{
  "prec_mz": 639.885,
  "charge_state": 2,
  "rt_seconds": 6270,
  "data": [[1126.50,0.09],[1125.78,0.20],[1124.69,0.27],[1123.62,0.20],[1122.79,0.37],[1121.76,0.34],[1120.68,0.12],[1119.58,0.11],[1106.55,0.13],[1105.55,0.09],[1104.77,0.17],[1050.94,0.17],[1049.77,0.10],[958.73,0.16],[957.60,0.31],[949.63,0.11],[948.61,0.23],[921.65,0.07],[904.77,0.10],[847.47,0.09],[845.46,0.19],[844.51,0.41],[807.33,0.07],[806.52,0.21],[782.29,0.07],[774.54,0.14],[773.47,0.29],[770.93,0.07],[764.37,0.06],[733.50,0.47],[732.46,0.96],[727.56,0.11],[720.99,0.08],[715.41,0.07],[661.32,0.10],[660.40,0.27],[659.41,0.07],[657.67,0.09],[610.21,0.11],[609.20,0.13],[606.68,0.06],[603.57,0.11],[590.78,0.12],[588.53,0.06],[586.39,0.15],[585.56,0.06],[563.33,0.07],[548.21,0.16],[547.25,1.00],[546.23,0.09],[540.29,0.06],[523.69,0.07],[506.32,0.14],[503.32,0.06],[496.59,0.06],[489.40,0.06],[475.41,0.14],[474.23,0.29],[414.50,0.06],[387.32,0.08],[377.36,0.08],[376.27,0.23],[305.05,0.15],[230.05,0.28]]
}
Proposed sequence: (tmt)-TTDLLALFR (confidence 0.99)
Molecular formula: C56[13C]4H100N13[15N]O16 | Explained intensity: 48% | Backbone bonds with an ion: 8 of 8 | Neutral mass: 1277.755 Da | Order taken from the database: none
Annotated peaks:
y4-NH3: 489.40
y4: 506.32
b3: 547.25
b3 M+1: 548.21
b4: 660.40
b4 M+1: 661.32
y6-NH3: 715.41
y6: 732.46
y6 M+1: 733.50
b5: 773.47
b5 M+1: 774.54
b6: 844.51
b6 M+1: 845.46
y7: 847.47
y8: 948.61
y8 M+1: 949.63
b7: 957.60
b7 M+1: 958.73
b8: 1104.77

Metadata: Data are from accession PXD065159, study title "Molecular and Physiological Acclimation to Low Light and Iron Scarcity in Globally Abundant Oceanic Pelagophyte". Taxon: Pelagomonas calceolata. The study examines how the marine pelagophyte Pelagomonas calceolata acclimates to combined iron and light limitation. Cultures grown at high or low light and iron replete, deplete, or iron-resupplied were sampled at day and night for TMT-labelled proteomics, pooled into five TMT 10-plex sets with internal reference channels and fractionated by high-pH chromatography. Cell pellets lysed, proteins reduced, alkylated, trypsin digested, C18 desalted, TMT10plex labelled with pooled reference channels, five sets fractionated by high-pH C18 and analysed on an LTQ Orbitrap Velos. Recorded for this sample: strain: CCMP1756; material: cells; medium: Aquil synthetic seawater; mixed conditions: iron replete, deplete and resupply at high and low light, day and night, plus pooled reference; fraction: 9. Enzyme: trypsin. MS/MS on LTQ Orbitrap Velos, fragmentation by CID. Fragment m/z values are accurate only to about 0.5.